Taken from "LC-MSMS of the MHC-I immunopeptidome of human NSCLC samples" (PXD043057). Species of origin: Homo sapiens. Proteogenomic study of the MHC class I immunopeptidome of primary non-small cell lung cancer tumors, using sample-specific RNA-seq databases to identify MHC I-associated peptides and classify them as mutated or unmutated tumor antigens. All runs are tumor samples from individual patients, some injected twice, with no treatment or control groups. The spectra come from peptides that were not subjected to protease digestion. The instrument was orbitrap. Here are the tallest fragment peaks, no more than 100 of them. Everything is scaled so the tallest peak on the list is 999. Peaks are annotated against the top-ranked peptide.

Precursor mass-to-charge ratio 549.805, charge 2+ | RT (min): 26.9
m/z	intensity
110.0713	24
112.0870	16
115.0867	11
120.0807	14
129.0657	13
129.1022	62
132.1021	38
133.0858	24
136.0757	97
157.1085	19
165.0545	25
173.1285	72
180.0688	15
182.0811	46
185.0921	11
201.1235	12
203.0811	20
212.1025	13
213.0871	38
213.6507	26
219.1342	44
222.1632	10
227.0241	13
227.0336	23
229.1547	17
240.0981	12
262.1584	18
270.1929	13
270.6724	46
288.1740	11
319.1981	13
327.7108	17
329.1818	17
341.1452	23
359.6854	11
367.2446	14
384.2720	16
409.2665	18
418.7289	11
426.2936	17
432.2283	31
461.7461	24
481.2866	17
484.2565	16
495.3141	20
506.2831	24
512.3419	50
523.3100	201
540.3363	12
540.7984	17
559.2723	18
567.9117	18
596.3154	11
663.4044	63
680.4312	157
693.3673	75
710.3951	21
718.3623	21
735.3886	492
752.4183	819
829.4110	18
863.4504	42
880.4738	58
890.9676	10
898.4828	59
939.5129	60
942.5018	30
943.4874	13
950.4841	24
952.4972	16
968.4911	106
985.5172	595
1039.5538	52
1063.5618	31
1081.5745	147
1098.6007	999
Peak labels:
mz,ion
132.10,y1
219.13,y2
559.27,y5
829.41,y7
942.50,y8
270.19,b2
426.29,b3
540.34,b4
270.67,b4^2
319.20,b5^2
752.42,b6
880.47,b7
484.26,b8^2
201.12,y2-18
329.18,y3-18
409.27,b3-17
523.31,b4-17
262.16,b4-17^2
735.39,b6-17
863.45,b7-17
432.23,b7-17^2
950.48,b8-17
512.34,a4
540.80,prec-18^2
1098.60,prec
341.15,int(PDQ)
481.29,int(LRNP)
112.09,imm(R-17)
Shortlist:
1. RLRNPDQSL, confident, 99%
Share of listed intensity explained: 59%
Bond coverage: 8 of 8
Protein match: ATP-binding cassette sub-family D member 1 (ABCD1, P33897)
Protein's organism: Homo sapiens